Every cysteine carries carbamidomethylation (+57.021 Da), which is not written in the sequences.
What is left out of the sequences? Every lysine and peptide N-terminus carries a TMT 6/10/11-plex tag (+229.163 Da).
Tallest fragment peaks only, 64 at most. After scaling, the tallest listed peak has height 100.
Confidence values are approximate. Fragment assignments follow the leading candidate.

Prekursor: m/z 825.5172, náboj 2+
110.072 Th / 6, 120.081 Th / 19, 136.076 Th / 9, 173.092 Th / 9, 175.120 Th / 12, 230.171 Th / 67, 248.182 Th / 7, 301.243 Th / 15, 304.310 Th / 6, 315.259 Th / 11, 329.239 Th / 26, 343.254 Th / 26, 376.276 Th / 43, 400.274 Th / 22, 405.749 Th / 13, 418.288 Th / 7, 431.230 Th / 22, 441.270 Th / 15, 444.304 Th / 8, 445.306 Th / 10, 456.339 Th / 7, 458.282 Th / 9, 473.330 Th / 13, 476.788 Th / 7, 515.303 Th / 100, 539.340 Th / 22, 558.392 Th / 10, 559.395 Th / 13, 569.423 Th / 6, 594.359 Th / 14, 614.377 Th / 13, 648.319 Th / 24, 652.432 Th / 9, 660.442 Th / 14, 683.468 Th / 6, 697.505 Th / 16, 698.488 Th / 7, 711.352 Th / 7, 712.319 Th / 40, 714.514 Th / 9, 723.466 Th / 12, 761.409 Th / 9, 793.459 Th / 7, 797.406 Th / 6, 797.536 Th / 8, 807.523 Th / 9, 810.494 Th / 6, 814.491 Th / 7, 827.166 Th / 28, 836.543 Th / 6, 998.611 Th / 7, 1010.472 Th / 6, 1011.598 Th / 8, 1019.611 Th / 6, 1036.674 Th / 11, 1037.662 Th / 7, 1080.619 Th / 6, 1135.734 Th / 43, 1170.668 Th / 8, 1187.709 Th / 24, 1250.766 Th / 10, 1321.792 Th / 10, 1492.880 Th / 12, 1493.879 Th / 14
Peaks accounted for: Imm-Y (136.076) | cleaved tag (230.171) | a1 (301.243) | b1 (329.239) | y1 (376.276) | b2 (400.274) | b3 (515.303) | y2 (539.340) | b4 (614.377) | y3 (652.432) | y4 (723.466) | b6 (814.491) | y5 (836.543) | b8 (998.611) | y7 (1036.674) | y8 (1135.734) | y9 (1250.766) | y10 (1321.792)
Leading candidate: VAN(deam)VSLLALYK (99%)
Chemical formula: C72[13C]8H134N14[15N]2O20 | Theoretical neutral mass: 1649.0169 Da | Error: +1.8 ppm | Share of listed intensity explained: 45% | Backbone bonds with an ion: 9 of 10 | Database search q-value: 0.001 | Order not shown by the fragments: S5-L6

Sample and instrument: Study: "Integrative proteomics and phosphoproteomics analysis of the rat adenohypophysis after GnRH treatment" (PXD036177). Organism(s): Rattus norvegicus. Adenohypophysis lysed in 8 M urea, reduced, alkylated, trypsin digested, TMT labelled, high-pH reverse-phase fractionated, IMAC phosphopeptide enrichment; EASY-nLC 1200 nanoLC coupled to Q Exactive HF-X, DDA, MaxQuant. Conditions of this sample: material: adenohypophysis; multiplexed conditions: negative control and GnRH (gonadorelin) treated. Enzyme used for proteolysis: trypsin. Fragmented using HCD.